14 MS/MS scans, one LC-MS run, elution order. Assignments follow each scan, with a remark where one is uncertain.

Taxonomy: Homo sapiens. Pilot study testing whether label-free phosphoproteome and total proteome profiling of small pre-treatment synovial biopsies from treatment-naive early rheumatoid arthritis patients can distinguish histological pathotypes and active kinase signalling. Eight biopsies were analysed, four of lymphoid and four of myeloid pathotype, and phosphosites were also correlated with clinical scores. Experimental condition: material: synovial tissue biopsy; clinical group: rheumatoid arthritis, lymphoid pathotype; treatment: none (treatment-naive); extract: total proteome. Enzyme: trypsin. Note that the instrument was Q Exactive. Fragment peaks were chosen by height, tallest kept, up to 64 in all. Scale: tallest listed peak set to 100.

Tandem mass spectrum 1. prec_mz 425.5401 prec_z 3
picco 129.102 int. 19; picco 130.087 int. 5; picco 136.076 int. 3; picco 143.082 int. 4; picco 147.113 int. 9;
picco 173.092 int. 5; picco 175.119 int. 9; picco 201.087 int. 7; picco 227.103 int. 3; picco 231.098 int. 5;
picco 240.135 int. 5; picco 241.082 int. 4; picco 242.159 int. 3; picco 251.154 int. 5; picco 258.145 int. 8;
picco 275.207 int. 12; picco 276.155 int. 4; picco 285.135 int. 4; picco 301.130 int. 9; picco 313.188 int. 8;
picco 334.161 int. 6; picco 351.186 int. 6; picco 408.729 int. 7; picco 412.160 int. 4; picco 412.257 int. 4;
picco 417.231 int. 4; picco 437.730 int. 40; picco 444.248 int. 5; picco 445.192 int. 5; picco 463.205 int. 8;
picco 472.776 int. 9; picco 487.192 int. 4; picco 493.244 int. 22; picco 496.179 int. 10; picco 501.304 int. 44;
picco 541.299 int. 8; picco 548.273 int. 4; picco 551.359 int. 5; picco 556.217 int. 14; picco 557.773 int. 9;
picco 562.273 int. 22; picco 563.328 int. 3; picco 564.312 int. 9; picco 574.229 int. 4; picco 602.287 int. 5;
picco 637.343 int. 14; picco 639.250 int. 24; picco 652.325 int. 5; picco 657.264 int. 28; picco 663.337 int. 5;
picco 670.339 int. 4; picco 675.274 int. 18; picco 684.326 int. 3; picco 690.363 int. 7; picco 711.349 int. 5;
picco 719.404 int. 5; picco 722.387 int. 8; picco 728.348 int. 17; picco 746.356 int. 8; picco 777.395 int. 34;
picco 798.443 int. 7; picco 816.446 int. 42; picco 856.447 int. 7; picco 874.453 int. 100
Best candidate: none found

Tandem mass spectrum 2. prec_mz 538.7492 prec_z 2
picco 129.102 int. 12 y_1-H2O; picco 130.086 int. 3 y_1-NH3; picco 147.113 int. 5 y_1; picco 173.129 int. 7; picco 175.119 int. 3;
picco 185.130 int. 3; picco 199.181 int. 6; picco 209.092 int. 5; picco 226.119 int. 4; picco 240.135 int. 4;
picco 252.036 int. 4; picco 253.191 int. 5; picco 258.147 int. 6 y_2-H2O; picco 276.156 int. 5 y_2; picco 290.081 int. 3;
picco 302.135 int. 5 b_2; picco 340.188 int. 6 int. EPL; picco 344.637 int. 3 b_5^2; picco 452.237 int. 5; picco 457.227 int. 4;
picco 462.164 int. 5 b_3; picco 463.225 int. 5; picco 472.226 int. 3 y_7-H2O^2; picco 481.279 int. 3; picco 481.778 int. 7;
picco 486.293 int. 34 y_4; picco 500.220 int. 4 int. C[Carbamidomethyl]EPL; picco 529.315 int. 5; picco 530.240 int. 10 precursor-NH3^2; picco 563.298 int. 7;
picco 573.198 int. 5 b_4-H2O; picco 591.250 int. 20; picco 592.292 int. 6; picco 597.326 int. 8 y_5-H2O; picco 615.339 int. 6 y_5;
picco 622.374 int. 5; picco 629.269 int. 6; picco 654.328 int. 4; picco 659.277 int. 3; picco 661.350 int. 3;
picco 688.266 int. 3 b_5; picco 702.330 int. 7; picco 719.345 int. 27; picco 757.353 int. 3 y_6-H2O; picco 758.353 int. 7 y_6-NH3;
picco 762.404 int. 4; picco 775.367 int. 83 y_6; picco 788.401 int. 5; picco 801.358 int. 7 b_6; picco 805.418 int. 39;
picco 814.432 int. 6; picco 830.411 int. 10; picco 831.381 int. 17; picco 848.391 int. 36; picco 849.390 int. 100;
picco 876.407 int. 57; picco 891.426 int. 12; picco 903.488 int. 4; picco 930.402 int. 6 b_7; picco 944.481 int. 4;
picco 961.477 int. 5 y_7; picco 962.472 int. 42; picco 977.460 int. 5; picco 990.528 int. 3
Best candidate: DK[Carboxymethyl]C[Carbamidomethyl]EPLEK 70%

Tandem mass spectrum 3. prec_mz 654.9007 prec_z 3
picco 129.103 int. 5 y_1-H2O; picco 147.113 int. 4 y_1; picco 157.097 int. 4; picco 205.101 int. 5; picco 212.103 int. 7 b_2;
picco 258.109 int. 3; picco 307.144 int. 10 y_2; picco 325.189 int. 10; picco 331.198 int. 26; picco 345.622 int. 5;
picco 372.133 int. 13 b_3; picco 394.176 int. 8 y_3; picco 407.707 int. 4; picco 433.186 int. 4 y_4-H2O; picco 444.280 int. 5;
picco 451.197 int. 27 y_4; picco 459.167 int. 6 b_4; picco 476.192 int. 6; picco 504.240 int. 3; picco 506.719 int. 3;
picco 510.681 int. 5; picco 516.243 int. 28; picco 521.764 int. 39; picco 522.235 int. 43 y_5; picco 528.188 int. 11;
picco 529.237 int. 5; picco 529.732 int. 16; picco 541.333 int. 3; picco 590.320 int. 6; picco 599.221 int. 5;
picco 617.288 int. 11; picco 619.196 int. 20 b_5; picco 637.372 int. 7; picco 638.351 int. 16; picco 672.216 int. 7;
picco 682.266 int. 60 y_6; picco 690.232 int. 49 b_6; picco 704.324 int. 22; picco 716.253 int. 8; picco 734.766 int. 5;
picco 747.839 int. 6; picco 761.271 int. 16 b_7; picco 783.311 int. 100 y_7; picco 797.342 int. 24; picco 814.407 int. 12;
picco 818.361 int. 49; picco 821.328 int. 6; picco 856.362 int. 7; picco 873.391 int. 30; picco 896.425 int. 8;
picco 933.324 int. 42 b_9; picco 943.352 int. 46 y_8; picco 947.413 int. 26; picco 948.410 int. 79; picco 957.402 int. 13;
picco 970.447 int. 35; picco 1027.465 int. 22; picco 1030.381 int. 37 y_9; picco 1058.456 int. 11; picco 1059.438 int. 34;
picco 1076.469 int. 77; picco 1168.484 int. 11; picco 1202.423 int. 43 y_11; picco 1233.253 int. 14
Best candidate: PNC[Carbamidomethyl]SC[Carbamidomethyl]AAGDSC[Carbamidomethyl]TC[Carbamidomethyl]AGSC[Carbamidomethyl]K 99%
Chemical formula: C70H115N25O31S5; Bond coverage: 15 of 17; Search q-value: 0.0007

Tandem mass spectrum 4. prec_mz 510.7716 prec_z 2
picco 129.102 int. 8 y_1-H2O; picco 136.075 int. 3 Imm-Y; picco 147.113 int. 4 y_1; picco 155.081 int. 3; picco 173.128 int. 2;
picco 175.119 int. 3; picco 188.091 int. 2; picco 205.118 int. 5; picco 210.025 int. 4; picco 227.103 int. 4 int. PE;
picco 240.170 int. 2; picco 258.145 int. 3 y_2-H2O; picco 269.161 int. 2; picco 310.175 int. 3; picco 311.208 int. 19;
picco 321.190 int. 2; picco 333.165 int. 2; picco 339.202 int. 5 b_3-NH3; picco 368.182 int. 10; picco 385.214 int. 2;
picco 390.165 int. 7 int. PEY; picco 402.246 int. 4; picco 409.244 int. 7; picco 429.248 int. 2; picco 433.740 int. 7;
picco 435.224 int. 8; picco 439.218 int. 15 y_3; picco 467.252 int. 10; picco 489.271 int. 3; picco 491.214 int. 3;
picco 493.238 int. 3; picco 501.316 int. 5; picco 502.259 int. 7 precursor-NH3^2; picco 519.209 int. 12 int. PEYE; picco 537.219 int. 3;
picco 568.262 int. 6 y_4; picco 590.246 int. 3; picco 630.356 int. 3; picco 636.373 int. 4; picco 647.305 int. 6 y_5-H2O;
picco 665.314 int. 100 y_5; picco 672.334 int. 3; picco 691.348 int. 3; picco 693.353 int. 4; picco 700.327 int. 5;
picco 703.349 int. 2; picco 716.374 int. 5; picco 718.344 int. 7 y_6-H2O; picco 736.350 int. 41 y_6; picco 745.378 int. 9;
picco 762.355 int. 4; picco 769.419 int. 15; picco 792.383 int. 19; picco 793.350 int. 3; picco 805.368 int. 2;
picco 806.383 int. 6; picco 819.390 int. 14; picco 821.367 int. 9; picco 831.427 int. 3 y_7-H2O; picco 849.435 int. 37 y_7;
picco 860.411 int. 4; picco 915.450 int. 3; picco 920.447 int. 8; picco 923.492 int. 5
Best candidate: [Carbamyl]-KLAPEYEK 90%
Chemical formula: C46H73N11O15; Bond coverage: 6 of 7; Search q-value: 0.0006

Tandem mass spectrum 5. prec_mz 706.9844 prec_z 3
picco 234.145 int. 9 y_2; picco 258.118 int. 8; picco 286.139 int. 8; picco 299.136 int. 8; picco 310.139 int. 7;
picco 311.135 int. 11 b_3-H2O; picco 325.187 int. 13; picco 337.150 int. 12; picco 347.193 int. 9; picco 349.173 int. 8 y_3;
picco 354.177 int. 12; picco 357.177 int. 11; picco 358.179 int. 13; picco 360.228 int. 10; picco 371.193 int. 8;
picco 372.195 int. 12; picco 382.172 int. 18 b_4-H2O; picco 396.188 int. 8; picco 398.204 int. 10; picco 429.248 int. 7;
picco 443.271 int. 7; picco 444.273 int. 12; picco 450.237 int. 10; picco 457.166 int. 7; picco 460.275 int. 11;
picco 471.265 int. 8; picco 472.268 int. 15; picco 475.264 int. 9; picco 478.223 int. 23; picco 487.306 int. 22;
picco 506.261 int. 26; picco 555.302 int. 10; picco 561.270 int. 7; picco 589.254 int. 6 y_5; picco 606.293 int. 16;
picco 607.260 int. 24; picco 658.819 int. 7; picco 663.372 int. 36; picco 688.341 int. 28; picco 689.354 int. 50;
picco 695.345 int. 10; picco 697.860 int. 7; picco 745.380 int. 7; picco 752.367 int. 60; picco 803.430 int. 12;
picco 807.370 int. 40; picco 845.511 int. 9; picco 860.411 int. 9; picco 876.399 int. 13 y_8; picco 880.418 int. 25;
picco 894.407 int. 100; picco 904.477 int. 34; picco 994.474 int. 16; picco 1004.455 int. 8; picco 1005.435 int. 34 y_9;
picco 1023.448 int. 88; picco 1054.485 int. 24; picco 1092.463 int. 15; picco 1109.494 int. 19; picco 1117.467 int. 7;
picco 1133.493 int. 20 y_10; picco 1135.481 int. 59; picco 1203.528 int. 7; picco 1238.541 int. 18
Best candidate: VDNALQSGNSQESVTEQ[Ammonia-loss]DSK 35%

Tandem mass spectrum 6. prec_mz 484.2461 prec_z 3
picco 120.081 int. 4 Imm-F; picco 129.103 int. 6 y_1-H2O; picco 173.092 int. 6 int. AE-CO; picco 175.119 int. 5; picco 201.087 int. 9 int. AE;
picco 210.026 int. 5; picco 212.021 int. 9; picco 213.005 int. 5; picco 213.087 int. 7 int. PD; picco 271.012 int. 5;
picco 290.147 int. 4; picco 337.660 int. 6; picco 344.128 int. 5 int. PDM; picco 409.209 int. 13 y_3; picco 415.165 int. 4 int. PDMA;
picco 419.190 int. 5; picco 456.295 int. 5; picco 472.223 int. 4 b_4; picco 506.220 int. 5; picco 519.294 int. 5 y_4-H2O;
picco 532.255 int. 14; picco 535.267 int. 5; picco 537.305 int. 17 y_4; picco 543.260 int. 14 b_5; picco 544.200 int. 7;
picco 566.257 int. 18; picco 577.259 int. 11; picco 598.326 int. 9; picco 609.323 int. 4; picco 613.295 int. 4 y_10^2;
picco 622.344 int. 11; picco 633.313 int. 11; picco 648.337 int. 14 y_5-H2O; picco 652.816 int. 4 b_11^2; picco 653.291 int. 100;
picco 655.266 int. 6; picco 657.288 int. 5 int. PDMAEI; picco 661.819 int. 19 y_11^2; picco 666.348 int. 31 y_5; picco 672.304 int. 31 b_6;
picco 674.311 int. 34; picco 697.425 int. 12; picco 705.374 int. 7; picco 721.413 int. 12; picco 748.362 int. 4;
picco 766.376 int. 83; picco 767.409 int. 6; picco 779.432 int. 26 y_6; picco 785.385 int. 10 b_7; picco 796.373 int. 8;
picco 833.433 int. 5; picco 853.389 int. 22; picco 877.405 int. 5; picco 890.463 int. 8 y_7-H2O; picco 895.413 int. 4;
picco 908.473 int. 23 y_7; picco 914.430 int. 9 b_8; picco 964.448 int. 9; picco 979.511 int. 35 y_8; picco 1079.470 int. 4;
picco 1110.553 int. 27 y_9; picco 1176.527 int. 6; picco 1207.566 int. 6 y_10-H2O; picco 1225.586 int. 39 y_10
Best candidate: KPDMAEIEKFDK 99%
Chemical formula: C64H103N15O21S; Bond coverage: 10 of 11; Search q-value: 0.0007

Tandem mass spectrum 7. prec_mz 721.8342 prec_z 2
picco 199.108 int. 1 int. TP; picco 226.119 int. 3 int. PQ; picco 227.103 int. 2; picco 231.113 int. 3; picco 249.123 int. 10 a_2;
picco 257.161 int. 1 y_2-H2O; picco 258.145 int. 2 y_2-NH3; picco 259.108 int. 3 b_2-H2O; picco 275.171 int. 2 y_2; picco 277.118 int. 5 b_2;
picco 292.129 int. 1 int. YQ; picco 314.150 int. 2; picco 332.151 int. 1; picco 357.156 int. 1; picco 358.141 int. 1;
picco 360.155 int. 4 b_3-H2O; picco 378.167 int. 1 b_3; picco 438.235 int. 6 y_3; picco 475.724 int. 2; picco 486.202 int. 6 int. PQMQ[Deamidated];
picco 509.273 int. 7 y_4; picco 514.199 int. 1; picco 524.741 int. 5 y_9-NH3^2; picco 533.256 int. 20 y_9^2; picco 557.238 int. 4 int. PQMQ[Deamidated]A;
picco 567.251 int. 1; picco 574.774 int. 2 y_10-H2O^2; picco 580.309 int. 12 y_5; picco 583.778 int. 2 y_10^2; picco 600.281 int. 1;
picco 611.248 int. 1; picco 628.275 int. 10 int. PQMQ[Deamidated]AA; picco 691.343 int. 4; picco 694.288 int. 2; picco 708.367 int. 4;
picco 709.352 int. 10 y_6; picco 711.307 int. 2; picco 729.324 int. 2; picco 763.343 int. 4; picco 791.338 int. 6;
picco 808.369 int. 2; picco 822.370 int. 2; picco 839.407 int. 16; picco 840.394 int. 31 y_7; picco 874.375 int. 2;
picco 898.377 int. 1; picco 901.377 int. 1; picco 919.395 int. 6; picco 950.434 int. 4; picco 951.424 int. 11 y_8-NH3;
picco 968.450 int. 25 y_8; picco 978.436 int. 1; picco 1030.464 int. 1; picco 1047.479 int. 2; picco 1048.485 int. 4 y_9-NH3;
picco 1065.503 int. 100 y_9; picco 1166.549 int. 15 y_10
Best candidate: EFTPQMQ[Deamidated]AAYQK 75% or EFTPQ[Deamidated]MQAAYQK 20%
The site of the modification is ambiguous.

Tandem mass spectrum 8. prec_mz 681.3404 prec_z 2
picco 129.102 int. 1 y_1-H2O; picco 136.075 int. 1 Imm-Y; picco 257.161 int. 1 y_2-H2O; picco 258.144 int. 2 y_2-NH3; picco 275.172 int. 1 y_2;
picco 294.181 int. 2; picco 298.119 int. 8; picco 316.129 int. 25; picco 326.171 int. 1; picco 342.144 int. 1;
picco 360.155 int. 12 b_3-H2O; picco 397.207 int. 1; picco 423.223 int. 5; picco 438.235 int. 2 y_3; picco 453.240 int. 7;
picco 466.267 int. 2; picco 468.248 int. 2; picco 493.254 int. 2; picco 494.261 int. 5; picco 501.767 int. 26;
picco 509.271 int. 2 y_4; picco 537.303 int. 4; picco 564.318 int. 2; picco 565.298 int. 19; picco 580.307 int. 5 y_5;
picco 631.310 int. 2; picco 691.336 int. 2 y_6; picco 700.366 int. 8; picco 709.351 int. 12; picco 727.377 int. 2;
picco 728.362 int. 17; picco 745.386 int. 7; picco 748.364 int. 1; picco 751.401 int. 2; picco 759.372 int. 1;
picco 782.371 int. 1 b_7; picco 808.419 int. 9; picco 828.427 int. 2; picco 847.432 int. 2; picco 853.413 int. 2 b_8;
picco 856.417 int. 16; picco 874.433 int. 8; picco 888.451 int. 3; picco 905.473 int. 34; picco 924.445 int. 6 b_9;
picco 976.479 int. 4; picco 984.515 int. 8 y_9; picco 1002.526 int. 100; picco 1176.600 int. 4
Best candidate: EFTPPVQ[Ammonia-loss]AAYQK 40%

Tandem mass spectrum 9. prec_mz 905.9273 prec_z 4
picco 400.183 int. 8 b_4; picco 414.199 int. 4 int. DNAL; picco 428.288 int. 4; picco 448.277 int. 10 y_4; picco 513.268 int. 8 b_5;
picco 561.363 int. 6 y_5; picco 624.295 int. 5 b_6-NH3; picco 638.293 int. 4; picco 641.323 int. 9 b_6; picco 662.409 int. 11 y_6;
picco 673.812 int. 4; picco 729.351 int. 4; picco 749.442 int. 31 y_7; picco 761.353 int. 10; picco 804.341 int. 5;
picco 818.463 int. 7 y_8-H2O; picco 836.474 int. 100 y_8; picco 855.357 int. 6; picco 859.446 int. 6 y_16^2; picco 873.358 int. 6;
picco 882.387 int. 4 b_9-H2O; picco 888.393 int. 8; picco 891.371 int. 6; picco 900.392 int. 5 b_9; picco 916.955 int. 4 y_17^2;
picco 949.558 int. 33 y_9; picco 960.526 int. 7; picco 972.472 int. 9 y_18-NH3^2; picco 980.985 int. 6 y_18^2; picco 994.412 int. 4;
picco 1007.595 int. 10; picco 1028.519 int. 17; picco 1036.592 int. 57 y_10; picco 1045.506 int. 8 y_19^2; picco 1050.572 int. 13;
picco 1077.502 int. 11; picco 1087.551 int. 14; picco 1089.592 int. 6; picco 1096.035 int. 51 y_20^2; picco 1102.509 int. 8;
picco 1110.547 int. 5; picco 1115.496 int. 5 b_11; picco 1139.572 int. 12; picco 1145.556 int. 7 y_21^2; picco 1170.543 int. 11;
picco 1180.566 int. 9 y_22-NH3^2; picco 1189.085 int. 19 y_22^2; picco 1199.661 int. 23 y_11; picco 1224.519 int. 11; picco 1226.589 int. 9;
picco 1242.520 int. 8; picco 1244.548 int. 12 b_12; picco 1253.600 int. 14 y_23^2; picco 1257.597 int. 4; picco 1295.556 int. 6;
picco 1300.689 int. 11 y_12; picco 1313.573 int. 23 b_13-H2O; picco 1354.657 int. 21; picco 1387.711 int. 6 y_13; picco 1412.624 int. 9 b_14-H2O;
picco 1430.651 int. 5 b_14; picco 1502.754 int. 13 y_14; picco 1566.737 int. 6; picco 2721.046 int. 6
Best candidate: VDNALQSGN[Deamidated]SQESVTEQDSKDSTYSLSSTLTLSK 55% or VDNALQSGNSQ[Deamidated]ESVTEQDSKDSTYSLSSTLTLSK 20% or VDNALQ[Deamidated]SGNSQESVTEQDSKDSTYSLSSTLTLSK 20%
The site of the modification is ambiguous.

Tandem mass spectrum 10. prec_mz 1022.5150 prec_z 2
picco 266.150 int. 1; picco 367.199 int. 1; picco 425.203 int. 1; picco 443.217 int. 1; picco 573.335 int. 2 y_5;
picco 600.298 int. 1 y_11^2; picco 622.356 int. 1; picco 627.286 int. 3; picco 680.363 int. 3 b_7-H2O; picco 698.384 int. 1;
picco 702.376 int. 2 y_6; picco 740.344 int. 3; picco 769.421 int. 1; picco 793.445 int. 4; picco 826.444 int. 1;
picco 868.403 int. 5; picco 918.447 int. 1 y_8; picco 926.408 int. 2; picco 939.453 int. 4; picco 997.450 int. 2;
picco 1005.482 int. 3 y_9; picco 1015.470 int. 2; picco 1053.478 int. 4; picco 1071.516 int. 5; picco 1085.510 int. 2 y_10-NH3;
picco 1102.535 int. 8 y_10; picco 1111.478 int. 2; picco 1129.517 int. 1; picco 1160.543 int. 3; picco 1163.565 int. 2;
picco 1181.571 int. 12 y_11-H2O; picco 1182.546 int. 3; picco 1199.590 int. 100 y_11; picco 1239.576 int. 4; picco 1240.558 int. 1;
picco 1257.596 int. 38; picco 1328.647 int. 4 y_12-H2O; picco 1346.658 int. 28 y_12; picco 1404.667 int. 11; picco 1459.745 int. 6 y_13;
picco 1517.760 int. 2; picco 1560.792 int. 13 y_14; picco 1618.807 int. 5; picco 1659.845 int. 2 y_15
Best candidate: AN[Deamidated]PTVTLFPPSSEELQANK 95%
Chemical formula: C90H142N22O32; Bond coverage: 10 of 18; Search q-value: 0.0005

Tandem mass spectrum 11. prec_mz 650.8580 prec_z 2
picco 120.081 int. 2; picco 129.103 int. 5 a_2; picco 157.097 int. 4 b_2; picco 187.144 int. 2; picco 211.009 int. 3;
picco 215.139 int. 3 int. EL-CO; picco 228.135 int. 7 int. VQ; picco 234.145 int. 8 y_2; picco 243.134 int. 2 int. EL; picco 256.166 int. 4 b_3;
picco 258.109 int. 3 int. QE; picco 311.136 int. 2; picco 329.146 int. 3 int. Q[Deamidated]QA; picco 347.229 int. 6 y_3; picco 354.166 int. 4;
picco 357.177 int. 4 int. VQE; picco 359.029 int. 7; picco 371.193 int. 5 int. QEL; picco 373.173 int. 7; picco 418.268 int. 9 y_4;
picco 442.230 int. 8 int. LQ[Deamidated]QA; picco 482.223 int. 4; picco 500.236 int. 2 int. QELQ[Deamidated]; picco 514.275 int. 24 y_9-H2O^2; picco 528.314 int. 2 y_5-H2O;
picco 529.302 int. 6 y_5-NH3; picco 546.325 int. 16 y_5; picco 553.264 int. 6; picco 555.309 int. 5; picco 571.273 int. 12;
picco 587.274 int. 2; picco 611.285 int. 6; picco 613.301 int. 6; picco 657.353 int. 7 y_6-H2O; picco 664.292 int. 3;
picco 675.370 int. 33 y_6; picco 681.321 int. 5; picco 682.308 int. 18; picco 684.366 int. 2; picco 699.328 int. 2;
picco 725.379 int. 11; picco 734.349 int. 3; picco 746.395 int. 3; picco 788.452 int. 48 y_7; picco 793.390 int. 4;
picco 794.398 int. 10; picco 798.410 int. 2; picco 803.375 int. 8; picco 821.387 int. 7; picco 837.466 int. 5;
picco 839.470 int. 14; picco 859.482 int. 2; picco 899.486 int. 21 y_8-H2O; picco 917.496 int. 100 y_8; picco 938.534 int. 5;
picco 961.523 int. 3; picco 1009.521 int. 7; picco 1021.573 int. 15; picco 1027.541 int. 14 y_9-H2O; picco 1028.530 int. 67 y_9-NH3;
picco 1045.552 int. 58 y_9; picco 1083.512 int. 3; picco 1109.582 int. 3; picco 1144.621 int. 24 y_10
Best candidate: GVVQELQ[Deamidated]QAISK 99%
Chemical formula: C56H97N15O20; Bond coverage: 9 of 11; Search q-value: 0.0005

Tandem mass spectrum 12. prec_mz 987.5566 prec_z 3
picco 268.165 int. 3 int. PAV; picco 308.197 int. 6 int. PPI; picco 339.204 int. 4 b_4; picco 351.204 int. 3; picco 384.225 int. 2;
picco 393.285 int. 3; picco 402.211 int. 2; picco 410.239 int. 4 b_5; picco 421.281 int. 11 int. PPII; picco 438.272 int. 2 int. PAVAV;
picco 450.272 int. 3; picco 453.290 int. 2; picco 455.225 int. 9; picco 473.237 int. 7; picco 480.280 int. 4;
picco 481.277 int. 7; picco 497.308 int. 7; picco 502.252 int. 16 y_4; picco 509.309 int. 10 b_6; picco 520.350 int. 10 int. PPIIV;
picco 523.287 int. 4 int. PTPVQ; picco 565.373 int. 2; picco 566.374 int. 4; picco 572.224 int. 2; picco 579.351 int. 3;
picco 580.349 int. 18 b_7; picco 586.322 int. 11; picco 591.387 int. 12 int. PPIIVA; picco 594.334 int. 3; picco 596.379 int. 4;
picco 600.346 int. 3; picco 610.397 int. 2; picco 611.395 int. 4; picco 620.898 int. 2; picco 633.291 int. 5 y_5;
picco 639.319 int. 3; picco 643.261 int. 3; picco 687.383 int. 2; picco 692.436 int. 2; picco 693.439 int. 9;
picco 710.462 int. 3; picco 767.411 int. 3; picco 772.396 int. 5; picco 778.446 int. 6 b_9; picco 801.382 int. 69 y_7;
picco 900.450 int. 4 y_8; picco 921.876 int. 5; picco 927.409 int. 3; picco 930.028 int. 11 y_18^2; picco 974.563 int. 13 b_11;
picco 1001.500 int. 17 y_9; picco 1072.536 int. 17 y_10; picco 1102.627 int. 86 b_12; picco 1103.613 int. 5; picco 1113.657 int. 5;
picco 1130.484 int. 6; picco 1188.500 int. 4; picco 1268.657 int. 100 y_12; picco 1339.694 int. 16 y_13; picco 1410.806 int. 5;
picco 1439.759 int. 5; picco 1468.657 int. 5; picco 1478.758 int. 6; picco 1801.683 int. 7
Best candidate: APAVAVAPTPVQPPIIVAPVATVPAMPQ[Deamidated]EK 60%

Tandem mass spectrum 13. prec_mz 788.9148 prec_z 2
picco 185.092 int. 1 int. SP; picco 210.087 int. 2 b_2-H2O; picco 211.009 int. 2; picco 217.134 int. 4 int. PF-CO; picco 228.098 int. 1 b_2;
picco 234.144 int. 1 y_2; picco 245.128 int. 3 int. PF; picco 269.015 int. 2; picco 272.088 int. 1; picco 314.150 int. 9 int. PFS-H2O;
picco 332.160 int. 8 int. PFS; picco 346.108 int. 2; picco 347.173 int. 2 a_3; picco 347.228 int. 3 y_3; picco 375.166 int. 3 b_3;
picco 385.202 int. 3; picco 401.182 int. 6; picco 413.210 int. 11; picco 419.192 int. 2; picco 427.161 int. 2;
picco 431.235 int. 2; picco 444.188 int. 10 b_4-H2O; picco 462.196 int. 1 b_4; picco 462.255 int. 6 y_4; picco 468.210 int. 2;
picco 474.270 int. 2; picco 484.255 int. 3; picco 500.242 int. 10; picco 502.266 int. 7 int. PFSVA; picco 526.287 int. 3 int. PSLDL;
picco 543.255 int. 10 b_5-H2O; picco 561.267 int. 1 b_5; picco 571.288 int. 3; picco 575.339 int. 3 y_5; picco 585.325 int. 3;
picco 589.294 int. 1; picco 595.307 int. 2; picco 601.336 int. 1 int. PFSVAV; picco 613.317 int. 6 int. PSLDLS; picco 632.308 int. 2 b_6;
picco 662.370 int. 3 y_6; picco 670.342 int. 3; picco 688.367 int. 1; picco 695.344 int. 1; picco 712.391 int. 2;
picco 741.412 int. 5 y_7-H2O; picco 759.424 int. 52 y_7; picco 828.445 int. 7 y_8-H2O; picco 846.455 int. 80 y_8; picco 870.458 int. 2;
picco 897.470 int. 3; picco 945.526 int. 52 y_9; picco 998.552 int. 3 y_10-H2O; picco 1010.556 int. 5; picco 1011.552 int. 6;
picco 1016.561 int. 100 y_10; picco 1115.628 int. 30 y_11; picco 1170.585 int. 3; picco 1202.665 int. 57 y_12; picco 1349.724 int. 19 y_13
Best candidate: [Carbamyl]-SPFSVAVSPSLDLSK 85%
Chemical formula: C70H113N17O24; Bond coverage: 12 of 14; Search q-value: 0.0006

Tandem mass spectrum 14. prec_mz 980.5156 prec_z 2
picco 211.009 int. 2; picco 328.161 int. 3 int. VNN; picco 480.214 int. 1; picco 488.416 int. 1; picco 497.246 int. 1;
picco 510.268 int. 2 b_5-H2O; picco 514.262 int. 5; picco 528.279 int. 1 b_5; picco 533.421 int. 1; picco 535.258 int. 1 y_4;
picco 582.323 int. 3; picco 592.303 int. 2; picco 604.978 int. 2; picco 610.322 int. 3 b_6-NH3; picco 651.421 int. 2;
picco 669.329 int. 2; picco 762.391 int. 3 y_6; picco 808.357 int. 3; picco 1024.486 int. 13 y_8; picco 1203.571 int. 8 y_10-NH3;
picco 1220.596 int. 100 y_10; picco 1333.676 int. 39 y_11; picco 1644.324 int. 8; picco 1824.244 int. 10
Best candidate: ISVNNVLPVFDNLMQQ[Deamidated]K 45% or ISVNNVLPVFDNLMQ[Deamidated]QK 40%
The site of the modification is ambiguous.